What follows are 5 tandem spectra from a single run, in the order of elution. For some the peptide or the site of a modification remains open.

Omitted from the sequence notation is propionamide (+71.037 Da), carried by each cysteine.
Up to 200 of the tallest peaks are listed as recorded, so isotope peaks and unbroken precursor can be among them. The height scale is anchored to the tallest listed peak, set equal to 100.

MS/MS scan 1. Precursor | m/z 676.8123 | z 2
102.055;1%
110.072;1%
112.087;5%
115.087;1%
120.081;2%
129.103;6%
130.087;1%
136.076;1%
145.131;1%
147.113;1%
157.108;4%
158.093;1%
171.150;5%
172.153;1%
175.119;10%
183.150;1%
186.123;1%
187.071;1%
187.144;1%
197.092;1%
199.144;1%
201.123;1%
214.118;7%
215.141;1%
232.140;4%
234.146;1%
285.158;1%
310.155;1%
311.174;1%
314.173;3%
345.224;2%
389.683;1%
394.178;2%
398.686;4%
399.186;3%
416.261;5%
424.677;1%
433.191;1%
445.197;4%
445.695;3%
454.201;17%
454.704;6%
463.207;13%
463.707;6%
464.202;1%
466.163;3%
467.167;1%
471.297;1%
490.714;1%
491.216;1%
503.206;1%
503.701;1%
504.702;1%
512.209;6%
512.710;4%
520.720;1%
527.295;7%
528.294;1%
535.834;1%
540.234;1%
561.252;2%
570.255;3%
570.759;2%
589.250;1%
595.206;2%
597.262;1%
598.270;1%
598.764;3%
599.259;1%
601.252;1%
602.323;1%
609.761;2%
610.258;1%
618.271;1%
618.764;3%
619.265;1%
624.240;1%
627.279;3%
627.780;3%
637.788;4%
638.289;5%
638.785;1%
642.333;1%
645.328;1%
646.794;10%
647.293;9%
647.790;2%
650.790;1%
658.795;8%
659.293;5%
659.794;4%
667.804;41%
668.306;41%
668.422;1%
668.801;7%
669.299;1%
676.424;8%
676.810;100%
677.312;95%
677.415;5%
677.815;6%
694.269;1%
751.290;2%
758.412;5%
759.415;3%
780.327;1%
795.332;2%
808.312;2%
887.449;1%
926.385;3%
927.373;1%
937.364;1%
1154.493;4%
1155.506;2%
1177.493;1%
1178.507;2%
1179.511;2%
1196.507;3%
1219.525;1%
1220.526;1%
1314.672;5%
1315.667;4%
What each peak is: {"676.810": "precursor 2+", "677.312": "precursor 2+ 13C", "668.306": "precursor-NH3 2+", "667.804": "precursor-H2O 2+", "175.119": "y1", "668.801": "precursor-NH3 2+ 13C", "214.118": "b2", "527.295": "y5-H2O", "512.209": "y10-NH3 2+", "677.815": "precursor 2+ 13C2", "416.261": "y4", "112.087": "R-NH3 immonium", "758.412": "y8", "232.140": "y2", "157.108": "y1-H2O", "512.710": "y10-NH3 2+ 13C", "627.780": "y12 2+ 13C", "618.764": "y12-NH3 2+", "466.163": "b4", "627.279": "y12 2+", "759.415": "y8 13C", "570.255": "y11 2+", "1179.511": "b12 13C", "570.759": "y11 2+ 13C", "808.312": "b8", "1178.507": "b12", "345.224": "y3", "561.252": "y11-H2O 2+", "595.206": "b5", "751.290": "b7", "520.720": "y10 2+", "158.093": "y1-NH3", "619.265": "y12-NH3 2+ 13C", "780.327": "a8", "642.333": "y7-NH3", "186.123": "a2", "467.167": "b4 13C", "669.299": "precursor-NH3 2+ 13C2", "887.449": "y9", "694.269": "b6", "602.323": "y6", "197.092": "b2-NH3", "187.071": "internal-GE", "618.271": "y12-H2O 2+", "937.364": "b9", "528.294": "y5-H2O 13C", "102.055": "E immonium"}
Proposed sequence: VNVDEVGGEALGR + a potassium ion in place of a proton (+37.956 Da) (site open)
ID confidence: fairly high, 90%
Next best: nothing close
From protein: Hemoglobin subunit beta (HBB, P68871); Organism: Homo sapiens

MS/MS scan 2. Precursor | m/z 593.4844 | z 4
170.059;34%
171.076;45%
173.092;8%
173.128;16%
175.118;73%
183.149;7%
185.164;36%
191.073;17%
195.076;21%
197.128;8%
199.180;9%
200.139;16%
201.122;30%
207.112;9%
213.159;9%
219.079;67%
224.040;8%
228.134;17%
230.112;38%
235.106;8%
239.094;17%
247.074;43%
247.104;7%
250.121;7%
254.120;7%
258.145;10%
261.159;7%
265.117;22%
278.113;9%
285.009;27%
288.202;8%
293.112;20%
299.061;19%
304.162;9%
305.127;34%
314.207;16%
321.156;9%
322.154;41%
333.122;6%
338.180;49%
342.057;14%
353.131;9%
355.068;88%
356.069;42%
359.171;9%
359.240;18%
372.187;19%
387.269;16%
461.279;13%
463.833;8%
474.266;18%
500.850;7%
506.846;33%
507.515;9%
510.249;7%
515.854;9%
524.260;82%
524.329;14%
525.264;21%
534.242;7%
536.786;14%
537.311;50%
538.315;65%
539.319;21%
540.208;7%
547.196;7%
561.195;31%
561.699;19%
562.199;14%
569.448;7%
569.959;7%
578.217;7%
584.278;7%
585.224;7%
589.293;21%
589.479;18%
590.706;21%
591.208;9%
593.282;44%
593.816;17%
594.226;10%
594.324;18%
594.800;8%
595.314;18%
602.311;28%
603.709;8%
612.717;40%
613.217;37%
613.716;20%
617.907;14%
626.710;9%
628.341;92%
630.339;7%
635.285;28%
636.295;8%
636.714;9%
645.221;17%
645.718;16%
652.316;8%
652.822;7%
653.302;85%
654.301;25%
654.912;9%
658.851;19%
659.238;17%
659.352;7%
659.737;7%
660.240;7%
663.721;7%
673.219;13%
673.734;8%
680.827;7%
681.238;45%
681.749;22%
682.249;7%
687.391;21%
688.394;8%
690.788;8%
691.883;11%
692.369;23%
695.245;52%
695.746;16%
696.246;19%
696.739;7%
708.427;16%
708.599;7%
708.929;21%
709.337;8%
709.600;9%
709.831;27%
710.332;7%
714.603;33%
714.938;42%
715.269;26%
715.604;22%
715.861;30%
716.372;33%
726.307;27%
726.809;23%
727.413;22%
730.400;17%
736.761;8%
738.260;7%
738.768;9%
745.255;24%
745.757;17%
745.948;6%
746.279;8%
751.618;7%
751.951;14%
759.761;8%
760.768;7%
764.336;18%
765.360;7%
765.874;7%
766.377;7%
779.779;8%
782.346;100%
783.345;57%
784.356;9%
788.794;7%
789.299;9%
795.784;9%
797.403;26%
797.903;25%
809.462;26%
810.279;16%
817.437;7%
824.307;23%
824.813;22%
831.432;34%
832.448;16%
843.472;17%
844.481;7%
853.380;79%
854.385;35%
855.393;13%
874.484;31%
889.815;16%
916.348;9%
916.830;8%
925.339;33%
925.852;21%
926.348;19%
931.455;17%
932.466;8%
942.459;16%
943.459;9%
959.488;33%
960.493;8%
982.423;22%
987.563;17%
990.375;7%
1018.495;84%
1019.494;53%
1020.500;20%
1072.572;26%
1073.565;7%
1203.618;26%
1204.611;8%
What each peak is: nothing assigned
Proposed sequence: no confident match

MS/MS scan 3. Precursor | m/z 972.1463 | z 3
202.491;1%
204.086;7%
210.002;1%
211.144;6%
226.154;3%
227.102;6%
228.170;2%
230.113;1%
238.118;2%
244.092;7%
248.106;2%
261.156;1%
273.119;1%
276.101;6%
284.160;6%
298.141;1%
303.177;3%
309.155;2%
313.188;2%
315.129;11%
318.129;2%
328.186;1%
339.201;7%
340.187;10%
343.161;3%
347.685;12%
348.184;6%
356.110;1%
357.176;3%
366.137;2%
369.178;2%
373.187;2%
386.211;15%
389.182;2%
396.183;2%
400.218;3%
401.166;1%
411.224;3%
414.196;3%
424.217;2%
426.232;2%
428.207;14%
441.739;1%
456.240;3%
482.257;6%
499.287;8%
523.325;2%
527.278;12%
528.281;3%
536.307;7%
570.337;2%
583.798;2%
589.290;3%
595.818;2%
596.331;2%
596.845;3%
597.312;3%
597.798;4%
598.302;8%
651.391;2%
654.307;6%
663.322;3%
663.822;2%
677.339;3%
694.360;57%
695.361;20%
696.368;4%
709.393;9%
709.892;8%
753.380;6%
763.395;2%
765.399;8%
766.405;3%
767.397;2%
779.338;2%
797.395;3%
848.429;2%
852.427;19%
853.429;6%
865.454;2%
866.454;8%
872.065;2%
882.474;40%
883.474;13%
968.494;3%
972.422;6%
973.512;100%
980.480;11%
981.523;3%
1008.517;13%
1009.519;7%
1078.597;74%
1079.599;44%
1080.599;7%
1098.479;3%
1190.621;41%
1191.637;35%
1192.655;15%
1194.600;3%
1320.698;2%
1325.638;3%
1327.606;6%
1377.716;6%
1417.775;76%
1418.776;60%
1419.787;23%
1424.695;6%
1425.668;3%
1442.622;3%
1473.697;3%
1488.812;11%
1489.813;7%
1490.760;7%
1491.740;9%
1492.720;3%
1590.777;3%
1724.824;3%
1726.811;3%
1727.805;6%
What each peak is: {"694.360": "y6", "1190.621": "y11", "695.361": "y6 13C", "852.427": "y8", "386.211": "y3", "1008.517": "b10", "347.685": "y6 2+", "980.480": "y9", "340.187": "internal-EPL", "765.399": "y7", "339.201": "internal-PLQ", "244.092": "b3", "1009.519": "b10 13C", "1490.760": "y14", "1424.695": "b13", "853.429": "y8 13C", "654.307": "b12-H2O 2+", "348.184": "y6 2+ 13C", "597.798": "b11 2+", "696.368": "y6 13C2", "1194.600": "b11", "597.312": "y5", "1724.824": "b16", "677.339": "y6-NH3", "1325.638": "b12", "766.405": "y7 13C", "663.322": "b12 2+", "400.218": "internal-LQSA", "1473.697": "y14-NH3", "589.290": "b11-NH3 2+", "663.822": "b12 2+ 13C", "309.155": "internal-PPN", "426.232": "internal-PTVQ", "595.818": "y11 2+", "523.325": "internal-PKPTV"}
Proposed sequence: AN(+0.98)GNPKPTVQWMVNGEPLQSAPPNPNR
ID confidence: fairly high, 85%
Next best: other (very low, 15%)
Explained intensity: 28%; From protein: Neurofascin (NFASC, O94856); Organism: Homo sapiens

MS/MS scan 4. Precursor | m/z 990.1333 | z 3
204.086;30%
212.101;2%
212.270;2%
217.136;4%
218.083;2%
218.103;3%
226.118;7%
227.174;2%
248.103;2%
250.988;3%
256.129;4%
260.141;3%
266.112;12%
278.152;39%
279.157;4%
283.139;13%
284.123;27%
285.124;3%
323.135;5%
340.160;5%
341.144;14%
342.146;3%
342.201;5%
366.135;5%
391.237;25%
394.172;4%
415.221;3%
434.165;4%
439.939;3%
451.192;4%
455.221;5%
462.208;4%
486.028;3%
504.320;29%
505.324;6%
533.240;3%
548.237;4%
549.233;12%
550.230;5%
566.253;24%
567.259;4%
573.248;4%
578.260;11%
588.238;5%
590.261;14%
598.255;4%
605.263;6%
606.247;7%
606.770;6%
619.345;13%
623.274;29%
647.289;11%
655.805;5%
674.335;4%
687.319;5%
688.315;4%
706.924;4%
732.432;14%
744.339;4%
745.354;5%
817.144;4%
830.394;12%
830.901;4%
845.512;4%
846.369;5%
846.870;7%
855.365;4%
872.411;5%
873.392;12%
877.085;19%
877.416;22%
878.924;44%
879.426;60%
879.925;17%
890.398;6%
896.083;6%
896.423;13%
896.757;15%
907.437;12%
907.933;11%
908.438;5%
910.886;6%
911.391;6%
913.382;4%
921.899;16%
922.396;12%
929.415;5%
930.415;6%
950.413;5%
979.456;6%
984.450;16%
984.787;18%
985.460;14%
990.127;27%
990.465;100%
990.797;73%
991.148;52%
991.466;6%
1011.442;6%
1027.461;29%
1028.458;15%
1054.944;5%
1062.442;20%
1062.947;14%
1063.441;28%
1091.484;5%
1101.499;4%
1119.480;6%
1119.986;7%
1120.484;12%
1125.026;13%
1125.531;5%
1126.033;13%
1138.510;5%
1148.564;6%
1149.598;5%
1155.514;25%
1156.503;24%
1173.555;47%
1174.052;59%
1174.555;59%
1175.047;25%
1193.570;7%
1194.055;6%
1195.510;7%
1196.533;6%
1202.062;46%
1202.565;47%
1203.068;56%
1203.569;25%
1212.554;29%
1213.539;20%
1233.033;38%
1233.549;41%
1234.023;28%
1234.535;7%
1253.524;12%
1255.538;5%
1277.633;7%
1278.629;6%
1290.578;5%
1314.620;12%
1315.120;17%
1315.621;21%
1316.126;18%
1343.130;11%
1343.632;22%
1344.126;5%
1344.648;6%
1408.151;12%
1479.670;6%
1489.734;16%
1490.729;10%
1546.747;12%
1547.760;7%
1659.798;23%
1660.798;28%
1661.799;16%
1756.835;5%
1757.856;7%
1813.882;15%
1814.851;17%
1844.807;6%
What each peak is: {"879.426": "y15 2+ 13C", "1174.555": "y21 2+ 13C2", "1174.052": "y21 2+ 13C", "1203.068": "y22 2+ 13C2", "1202.565": "y22 2+ 13C", "1173.555": "y21 2+", "1202.062": "y22 2+", "878.924": "y15 2+", "278.152": "y2", "1233.033": "b24 2+", "1027.461": "b11", "623.274": "b7", "504.320": "y4", "1660.798": "y14 13C", "1063.441": "b21 2+ 13C2", "990.127": "precursor 3+", "284.123": "b3", "1175.047": "y21 2+ 13C3", "1203.569": "y22 2+ 13C3", "1155.514": "b12", "391.237": "y3", "566.253": "b6", "1659.798": "y14", "1343.632": "y25 2+ 13C", "1315.621": "y24 2+ 13C2", "1062.442": "b21 2+", "1316.126": "y24 2+ 13C3", "984.787": "precursor-NH3 3+ 13C", "879.925": "y15 2+ 13C2", "1315.120": "y24 2+ 13C", "1661.799": "y14 13C2", "984.450": "precursor-NH3 3+", "1489.734": "y12", "1028.458": "b11 13C", "1813.882": "y16", "732.432": "y6", "1062.947": "b21 2+ 13C", "341.144": "b4", "590.261": "internal-PP(+15.99)GHQG", "1126.033": "y20 2+ 13C2", "283.139": "internal-GPQ", "619.345": "y5", "1125.026": "y20 2+", "830.394": "y14 2+", "1314.620": "y24 2+", "549.233": "b6-NH3", "907.437": "y16 2+", "1546.747": "y13", "266.112": "b3-H2O", "578.260": "b12 2+", "907.933": "y16 2+ 13C", "1343.130": "y25 2+", "1490.729": "y12 13C", "226.118": "internal-PQ", "1195.510": "b13-NH3", "1547.760": "y13 13C", "846.870": "b18 2+ 13C", "606.247": "b7-NH3", "1277.633": "y10", "911.391": "b19 2+ 13C", "505.324": "y4 13C", "605.263": "b7-H2O", "1479.670": "b16", "1278.629": "y10 13C", "606.770": "b13 2+", "890.398": "b10", "910.886": "b19 2+", "1344.126": "y25 2+ 13C2", "745.354": "y12 2+", "342.201": "internal-ILD", "1125.531": "y20 2+ 13C", "1756.835": "y15", "323.135": "b4-H2O", "340.160": "internal-GPQG", "846.369": "b18 2+", "908.438": "y16 2+ 13C2", "279.157": "y2 13C", "256.129": "a3", "830.901": "y14 2+ 13C", "598.255": "b13-NH3 2+", "548.237": "b6-H2O", "845.512": "y7", "567.259": "b6 13C", "260.141": "y2-H2O", "285.124": "b3 13C", "342.146": "b4 13C", "227.174": "internal-IL"}
Proposed sequence: GPEGPQGPP(+15.99)GHQGPP(+15.99)GPDECEILDIIMK
ID confidence: medium, 70%
Next best: other (very low, 30%)

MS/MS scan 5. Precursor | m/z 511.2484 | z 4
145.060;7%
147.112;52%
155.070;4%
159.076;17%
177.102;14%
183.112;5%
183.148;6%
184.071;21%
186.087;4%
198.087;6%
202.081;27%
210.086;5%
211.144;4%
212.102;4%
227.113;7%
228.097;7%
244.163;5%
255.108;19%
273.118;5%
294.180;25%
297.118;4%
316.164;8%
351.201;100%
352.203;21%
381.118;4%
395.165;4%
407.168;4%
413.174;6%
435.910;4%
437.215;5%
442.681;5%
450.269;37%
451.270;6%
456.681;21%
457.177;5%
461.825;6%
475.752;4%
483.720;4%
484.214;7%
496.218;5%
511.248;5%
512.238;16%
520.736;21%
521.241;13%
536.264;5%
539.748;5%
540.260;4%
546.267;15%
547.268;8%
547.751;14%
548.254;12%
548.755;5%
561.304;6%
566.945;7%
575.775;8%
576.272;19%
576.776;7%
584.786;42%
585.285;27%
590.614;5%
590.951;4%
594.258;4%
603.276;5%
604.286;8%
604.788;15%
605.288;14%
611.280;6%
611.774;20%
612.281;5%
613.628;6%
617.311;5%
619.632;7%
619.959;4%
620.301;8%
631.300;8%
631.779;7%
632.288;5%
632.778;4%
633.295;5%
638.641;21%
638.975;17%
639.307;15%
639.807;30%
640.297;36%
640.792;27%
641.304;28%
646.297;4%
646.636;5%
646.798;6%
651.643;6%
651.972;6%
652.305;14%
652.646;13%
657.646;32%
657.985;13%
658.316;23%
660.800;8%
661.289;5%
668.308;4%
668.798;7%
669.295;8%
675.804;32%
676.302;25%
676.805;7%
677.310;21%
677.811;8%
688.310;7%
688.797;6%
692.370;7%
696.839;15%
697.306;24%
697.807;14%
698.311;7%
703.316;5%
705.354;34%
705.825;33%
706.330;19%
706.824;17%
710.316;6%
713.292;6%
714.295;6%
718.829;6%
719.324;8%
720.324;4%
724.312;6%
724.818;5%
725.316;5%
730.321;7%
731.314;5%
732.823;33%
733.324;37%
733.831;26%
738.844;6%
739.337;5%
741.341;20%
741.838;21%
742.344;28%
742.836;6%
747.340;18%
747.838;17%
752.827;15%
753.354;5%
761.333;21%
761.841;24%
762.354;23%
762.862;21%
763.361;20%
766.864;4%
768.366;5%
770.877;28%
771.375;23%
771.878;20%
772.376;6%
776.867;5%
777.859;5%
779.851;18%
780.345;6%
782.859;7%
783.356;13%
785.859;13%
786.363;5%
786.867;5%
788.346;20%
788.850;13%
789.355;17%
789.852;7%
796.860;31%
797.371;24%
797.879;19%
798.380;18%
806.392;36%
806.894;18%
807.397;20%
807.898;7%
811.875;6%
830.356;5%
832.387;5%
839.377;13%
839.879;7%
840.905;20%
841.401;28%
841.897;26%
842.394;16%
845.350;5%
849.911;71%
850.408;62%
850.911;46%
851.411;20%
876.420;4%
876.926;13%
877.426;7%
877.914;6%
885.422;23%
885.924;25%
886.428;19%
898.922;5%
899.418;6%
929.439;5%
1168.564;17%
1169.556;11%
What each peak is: {"351.201": "y3", "849.911": "y15 2+", "850.408": "y15 2+ 13C", "147.112": "y1", "850.911": "y15 2+ 13C2", "584.786": "y10 2+", "450.269": "y4", "640.297": "y11-NH3 2+", "806.392": "y14 2+", "705.354": "y12 2+", "639.807": "y11-H2O 2+", "841.401": "y15-NH3 2+", "770.877": "y13 2+", "585.285": "y10 2+ 13C", "202.081": "internal-GGS", "841.897": "y15-NH3 2+ 13C", "885.924": "y16 2+ 13C", "294.180": "y2", "885.422": "y16 2+", "771.375": "y13 2+ 13C", "762.354": "y13-NH3 2+", "352.203": "y3 13C", "184.071": "internal-GGS-H2O", "762.862": "y13-NH3 2+ 13C", "840.905": "y15-H2O 2+", "807.397": "y14 2+ 13C2", "771.878": "y13 2+ 13C2", "763.361": "y13-NH3 2+ 13C2", "851.411": "y15 2+ 13C3", "886.428": "y16 2+ 13C2", "576.272": "y10-NH3 2+", "255.108": "b4-H2O", "806.894": "y14 2+ 13C", "159.076": "internal-SA", "1168.564": "y10", "842.394": "y15-NH3 2+ 13C2", "696.839": "y12-NH3 2+", "575.775": "y10-H2O 2+", "145.060": "internal-GS", "807.898": "y14 2+ 13C3", "484.214": "b7-H2O", "692.370": "y6", "576.776": "y10-NH3 2+ 13C", "451.270": "y4 13C", "772.376": "y13 2+ 13C3", "413.174": "b6-H2O", "183.148": "internal-PL-CO", "561.304": "y5-NH3", "536.264": "y9 2+", "511.248": "precursor 4+", "845.350": "y7", "273.118": "b4", "876.420": "y16-H2O 2+", "211.144": "internal-PL", "186.087": "b3"}
Proposed sequence: AGGSASAMLQPLLDNQVGFK plus a calcium ion in place of two protons (+37.947 Da), site not determined
ID confidence: fairly high, 90%
Next best: nothing close
From protein: Proteasome subunit beta type-1 (PSMB1, P20618); Organism: Homo sapiens

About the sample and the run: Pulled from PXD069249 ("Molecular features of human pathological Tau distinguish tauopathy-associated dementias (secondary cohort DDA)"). The sample originates from Homo sapiens. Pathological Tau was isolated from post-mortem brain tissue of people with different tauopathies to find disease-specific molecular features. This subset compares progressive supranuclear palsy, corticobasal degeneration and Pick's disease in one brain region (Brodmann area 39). Sample conditions: material: brain tissue, Brodmann area 39; extract: sarkosyl-insoluble fraction; clinical group: Pick's disease. Protease for the digest: trypsin. Recorded with HCD fragmentation (instrument: Q Exactive HF).